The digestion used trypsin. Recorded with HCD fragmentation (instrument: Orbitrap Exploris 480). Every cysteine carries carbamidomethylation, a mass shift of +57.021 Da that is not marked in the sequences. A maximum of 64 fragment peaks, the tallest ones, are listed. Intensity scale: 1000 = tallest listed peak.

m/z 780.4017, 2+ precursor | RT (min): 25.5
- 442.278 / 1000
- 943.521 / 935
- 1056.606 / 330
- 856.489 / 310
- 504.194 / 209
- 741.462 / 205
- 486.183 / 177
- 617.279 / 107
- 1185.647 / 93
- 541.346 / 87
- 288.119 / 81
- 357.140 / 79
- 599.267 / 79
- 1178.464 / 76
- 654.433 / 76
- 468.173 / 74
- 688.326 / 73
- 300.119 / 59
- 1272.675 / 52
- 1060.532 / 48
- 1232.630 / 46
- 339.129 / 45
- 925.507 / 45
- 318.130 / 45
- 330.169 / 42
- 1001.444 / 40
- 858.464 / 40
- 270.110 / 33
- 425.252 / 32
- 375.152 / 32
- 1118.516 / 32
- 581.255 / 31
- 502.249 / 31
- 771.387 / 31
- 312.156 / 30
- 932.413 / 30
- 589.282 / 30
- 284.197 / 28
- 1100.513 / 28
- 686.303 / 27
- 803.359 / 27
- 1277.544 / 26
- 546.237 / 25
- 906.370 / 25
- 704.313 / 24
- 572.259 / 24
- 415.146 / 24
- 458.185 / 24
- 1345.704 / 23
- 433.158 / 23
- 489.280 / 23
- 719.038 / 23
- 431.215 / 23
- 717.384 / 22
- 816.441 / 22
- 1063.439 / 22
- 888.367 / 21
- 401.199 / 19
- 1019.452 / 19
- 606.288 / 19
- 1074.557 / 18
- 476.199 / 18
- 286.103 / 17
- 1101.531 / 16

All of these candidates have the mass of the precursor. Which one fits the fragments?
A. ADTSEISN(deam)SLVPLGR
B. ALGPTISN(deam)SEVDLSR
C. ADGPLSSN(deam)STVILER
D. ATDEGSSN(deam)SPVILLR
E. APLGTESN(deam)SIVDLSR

A, peptide ADTSEISN(deam)SLVPLGR. The b and y ion matches total 17 for A, 1 for B, 0 for C, 2 for D and 0 for E.

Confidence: near certain, 99%
Peak labels:
270.110: b3-H2O
288.119: b3
300.119: internal TSE-H2O
312.156: internal SEI-H2O
318.130: internal TSE
330.169: internal SEI
357.140: b4-H2O
375.152: b4
425.252: y4-NH3
431.215: internal TSEI
433.158: internal DTSE
442.278: y4
476.199: a5
486.183: b5-H2O
504.194: b5
541.346: y5
589.282: a6
599.267: b6-H2O
617.279: b6
654.433: y6
686.303: b7-H2O
704.313: b7
741.462: y7
771.387: prec-H2O²⁺
856.489: y8
888.367: b9-H2O
906.370: b9
925.507: y9-H2O
943.521: y9
1001.444: b10-H2O
1019.452: b10
1056.606: y10
1100.513: b11-H2O
1118.516: b11
1185.647: y11
1272.675: y12